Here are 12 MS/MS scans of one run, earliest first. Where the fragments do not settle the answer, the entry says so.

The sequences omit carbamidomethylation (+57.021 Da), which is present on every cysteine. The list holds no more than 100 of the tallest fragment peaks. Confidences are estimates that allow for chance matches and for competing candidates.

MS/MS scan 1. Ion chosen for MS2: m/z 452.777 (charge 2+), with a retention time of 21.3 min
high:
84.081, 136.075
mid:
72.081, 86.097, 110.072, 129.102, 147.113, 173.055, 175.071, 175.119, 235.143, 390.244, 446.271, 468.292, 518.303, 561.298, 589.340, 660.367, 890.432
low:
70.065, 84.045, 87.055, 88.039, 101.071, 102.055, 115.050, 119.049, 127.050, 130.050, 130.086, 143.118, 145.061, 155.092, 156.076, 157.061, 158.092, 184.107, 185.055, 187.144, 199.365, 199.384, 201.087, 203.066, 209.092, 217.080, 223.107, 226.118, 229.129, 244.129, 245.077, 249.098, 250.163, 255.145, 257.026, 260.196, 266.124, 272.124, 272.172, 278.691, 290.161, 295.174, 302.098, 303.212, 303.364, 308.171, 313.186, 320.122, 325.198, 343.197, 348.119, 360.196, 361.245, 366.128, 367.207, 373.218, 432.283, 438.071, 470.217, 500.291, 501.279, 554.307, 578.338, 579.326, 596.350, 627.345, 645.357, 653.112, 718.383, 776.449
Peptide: KGSSLATIK (leaning, 80%)
Interpreted peaks: Imm-K-NH3 at 84.081; Imm-L/I at 86.097; y1-H2O at 129.102; y1-NH3 at 130.086; y1 at 147.113; b3-H2O at 255.145; y2 at 260.196; y3 at 361.245; y4 at 432.283; b7-H2O at 627.345; b7 at 645.357; y8 at 776.449

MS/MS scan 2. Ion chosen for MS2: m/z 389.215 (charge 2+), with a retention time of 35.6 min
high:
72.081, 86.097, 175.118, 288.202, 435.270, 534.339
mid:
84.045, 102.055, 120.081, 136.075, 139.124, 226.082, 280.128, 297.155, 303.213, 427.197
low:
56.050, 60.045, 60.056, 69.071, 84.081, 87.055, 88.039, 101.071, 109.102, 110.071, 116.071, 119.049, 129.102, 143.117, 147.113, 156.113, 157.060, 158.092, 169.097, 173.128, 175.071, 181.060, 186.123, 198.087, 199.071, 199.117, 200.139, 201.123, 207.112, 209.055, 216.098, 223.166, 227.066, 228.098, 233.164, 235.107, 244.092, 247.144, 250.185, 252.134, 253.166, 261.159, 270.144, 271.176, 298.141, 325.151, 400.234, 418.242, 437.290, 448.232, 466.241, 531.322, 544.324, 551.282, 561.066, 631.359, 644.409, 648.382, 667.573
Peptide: unidentified

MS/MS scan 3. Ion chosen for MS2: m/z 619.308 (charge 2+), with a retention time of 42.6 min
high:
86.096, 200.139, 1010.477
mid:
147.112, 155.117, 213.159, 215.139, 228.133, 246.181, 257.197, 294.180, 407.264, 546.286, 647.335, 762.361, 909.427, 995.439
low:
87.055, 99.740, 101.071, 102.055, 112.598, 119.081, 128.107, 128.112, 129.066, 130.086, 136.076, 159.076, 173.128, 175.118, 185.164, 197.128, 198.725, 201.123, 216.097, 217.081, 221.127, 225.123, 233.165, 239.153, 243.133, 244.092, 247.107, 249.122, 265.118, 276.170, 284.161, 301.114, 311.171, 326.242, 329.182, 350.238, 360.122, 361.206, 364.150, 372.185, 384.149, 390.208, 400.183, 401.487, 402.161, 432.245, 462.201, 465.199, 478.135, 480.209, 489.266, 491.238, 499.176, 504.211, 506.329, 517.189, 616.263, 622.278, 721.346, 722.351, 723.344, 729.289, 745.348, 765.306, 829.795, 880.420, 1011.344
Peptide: TNIFYTYSTK (doubtful, 35%)
Interpreted peaks: Imm-L/I at 86.096; Imm-N at 87.055; y1-NH3 at 130.086; Imm-Y at 136.076; y1 at 147.112; b2 at 216.097; b3-H2O at 311.171; b3 at 329.182; b5-NH3 at 622.278; b6-H2O at 722.351; b6-NH3 at 723.344; y6-NH3 at 745.348; y6 at 762.361; y7 at 909.427

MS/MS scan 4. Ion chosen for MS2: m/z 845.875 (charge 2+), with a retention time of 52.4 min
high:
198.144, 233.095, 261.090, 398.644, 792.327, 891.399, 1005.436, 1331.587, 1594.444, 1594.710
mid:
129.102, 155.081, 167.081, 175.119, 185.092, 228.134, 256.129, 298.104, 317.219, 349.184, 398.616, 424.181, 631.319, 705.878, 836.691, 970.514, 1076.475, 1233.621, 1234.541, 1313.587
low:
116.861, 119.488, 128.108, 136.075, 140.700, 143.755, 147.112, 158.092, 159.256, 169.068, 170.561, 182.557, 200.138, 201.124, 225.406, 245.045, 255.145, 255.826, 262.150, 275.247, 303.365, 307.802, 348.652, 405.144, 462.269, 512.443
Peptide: unassigned

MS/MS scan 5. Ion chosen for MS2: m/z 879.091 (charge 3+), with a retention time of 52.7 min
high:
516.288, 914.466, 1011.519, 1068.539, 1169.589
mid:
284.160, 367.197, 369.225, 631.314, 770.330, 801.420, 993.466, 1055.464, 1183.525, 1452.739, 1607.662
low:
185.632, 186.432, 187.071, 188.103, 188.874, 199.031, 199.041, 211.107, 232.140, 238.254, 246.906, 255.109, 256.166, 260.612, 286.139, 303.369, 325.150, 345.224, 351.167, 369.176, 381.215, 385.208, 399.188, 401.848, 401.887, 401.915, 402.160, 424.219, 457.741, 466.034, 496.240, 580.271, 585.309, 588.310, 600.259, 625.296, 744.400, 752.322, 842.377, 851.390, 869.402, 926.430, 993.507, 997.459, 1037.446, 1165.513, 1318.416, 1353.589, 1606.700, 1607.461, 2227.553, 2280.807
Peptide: unassigned

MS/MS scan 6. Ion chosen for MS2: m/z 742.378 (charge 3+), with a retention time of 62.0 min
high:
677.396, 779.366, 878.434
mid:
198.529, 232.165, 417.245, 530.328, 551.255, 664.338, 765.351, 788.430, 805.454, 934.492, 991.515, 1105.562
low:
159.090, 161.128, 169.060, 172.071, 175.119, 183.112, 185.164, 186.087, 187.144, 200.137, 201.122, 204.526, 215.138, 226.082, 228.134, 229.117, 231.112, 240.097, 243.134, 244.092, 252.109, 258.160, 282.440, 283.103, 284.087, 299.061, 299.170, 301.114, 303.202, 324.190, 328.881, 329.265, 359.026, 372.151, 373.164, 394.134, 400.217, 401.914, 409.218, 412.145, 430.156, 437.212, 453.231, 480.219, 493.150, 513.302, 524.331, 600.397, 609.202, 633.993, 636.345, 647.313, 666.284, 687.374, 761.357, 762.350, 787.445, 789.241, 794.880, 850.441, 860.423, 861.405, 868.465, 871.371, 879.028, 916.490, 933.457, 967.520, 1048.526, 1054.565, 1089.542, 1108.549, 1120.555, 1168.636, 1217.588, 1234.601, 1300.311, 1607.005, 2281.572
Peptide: ENLVNLQSEVNSELRSHTR (doubtful, 35%)
Interpreted peaks: y1 at 175.119; b2-H2O at 226.082; b2 at 244.092; y11²⁺ at 664.338; y17²⁺ at 991.515

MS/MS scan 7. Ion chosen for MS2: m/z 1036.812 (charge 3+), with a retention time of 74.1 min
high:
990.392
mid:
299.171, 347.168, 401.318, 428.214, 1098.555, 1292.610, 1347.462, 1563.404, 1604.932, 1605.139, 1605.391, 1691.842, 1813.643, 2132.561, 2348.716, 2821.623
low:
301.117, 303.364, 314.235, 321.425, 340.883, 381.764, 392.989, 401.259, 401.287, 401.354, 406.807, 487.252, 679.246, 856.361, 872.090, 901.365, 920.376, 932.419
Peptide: no reliable match

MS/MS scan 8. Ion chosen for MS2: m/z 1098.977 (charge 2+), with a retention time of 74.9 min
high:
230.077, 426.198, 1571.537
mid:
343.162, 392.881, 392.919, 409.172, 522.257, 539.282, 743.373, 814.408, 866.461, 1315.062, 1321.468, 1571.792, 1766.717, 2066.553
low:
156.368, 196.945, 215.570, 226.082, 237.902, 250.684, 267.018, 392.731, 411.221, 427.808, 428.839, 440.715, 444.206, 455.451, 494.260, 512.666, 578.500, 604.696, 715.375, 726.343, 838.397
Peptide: no peptide assigned

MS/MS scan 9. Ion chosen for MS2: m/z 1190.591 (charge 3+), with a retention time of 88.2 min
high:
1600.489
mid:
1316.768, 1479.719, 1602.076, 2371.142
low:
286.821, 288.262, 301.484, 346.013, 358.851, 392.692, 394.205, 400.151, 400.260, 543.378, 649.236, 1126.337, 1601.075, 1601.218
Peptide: unassigned

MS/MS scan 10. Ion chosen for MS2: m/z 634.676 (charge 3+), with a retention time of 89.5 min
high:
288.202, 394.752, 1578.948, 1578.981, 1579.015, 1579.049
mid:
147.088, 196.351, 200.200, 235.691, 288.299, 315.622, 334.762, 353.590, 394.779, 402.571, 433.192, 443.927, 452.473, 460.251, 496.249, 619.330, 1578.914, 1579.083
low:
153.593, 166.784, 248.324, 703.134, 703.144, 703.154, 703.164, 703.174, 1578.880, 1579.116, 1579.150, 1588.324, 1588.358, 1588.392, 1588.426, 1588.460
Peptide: unknown

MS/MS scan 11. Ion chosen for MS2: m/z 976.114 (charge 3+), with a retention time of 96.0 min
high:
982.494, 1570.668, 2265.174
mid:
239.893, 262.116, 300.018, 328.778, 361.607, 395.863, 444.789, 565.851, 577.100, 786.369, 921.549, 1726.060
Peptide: unknown

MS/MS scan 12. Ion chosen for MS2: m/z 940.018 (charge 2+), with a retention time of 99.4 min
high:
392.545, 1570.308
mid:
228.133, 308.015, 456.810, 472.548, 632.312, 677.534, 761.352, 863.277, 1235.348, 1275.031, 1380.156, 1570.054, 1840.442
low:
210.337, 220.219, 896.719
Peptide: unknown

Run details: The sample is from Schistosoma mansoni. Sample details: material: esophageal fragment of adult worm; time: adult, 45 days after mouse infection. enzyme=trypsin. What were the spectra measured on? Q Exactive HF.